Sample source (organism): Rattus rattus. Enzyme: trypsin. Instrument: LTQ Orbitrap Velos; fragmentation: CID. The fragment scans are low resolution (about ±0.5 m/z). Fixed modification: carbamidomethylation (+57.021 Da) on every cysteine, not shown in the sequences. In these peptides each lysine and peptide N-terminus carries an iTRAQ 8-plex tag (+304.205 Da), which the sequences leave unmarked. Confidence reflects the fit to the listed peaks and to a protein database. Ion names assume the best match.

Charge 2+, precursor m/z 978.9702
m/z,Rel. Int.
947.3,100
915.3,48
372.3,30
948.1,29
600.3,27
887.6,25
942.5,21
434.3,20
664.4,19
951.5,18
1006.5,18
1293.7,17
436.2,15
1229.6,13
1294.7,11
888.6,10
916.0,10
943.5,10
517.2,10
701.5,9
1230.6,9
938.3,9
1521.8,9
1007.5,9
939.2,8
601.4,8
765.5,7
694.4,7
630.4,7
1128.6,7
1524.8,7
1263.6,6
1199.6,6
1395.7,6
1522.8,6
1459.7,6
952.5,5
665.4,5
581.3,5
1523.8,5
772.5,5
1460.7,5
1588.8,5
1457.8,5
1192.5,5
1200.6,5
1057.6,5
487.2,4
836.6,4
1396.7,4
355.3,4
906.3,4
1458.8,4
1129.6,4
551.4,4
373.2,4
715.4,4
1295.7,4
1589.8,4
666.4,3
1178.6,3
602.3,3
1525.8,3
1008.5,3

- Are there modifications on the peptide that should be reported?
  Yes, the peptide bears oxidation on M2 and oxidation on M13.

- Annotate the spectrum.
  434.3: b1
436.2: y3
551.4: y4
581.3: b2
664.4: y5
665.4: y5 13C
694.4: b3
765.5: b4
836.6: b5
951.5: b6
952.5: b6 13C
1006.5: y8
1007.5: y8 13C
1178.6: b8
1192.5: y10
1263.6: y11
1293.7: b9
1294.7: b9 13C
1521.8: b11
1522.8: b11 13C

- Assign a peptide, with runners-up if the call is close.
  - EM[+15.9949]LAADNLDIDNM[+15.9949]R - 0.99

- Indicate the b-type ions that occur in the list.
  b1, b2, b3, b4, b5, b6, b8, b9 and b11.

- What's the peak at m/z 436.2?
  Identity of m/z 436.2: y3 - the last 3 residues (NMR), charge 1+.

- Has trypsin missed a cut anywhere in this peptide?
  Zero missed sites.